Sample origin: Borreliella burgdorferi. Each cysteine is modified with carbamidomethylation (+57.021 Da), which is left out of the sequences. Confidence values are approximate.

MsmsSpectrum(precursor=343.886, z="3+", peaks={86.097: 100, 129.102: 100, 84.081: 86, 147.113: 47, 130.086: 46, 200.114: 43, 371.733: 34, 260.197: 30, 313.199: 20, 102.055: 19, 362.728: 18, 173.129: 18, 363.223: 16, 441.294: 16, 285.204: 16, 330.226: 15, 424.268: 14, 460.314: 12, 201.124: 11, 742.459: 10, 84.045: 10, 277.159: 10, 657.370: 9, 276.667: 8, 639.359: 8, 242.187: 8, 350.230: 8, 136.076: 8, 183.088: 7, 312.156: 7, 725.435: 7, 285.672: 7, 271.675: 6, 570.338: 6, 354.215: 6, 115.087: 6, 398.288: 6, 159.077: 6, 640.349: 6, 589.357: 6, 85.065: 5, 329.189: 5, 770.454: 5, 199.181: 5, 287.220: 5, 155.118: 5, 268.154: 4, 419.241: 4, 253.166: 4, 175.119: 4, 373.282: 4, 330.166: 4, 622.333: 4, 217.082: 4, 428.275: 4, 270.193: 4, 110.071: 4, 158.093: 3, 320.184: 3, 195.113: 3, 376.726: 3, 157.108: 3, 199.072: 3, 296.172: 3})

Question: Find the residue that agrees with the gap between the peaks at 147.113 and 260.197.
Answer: The gap amounts to 113.084; the matching residue is leucine or isoleucine (L/I) at residue mass 113.084.

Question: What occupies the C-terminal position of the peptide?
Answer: Lysine, symbol K.

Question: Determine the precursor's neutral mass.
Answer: With 1.00728 as the proton mass, (m/z − 1.00728) × 3 = 1028.636 Da.

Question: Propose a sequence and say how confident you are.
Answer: KLN[Deamidated]GRLSLK (98%)

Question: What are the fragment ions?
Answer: 84.08 is K-NH3 immonium; 86.10 is L/I immonium; 129.10 is y1-H2O; 130.09 is y1-NH3; 147.11 is y1; 242.19 is b2; 260.20 is y2; 276.67 is b5-H2O(2+); 277.16 is b5-NH3(2+); 285.67 is b5(2+); 376.73 is b7-H2O(2+); 460.31 is y4; 570.34 is b5; 742.46 is a7; 770.45 is b7